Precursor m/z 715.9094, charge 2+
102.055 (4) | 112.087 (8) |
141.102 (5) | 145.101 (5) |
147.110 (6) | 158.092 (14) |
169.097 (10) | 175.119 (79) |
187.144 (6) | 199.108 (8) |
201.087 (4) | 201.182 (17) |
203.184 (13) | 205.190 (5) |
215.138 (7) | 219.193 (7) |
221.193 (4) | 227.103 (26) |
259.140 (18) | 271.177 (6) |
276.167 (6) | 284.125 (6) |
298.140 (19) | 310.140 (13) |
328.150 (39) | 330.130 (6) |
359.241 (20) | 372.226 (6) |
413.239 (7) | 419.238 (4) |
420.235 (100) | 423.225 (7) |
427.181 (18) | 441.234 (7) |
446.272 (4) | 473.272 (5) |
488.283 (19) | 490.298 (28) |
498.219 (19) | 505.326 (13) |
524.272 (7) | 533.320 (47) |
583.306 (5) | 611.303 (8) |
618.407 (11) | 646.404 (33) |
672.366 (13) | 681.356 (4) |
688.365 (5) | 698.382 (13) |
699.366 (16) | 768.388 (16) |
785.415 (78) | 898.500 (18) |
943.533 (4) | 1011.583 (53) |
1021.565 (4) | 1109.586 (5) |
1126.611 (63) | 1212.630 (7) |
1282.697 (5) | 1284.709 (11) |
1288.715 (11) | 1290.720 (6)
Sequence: [iTRAQ8plex]-DLIPAEEALR
Reliability: secure, 99%
Mods: an iTRAQ 8-plex tag on the N-terminus | Elemental formula: C56[13C]7H107N16[15N]O20 | Theoretical neutral mass: 1429.8083 Da | Precursor error: -2.9 ppm | Share of listed intensity explained: 60% | Bonds covered: 7 of 9 | Precursor neutral mass: 1429.804 Da | Stretches of unproven order: A5-E6, A8-L9
Ion assignments: 420.24 b1, 175.12 y1, 785.42 y7, 1011.58 y9, 533.32 b2, 646.40 b3, 359.24 y3, 498.22 PAEEA internal, 488.28 y4, 298.14 PAE internal, 427.18 PAEE internal, 898.50 y8, 768.39 y7-NH3, 158.09 y1-NH3, 505.33 a2, 618.41 a3, 169.10 PA internal, 112.09 R-NH3 immonium, 611.30 PAEEAL internal, 441.23 y8-NH3++, 330.13 AEE internal, 271.18 y2-NH3, 141.10 PA-CO internal, 688.37 y6, 201.09 AE internal, 102.06 E immonium, 943.53 b6

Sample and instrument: Material from Capra hircus was analysed. Sample details: strain: Anhui white goat; material: ovary; itraq mix: prepubertal and pubertal ovaries. Protease for the digest: trypsin. Tandem mass spectra were obtained on Q Exactive HF.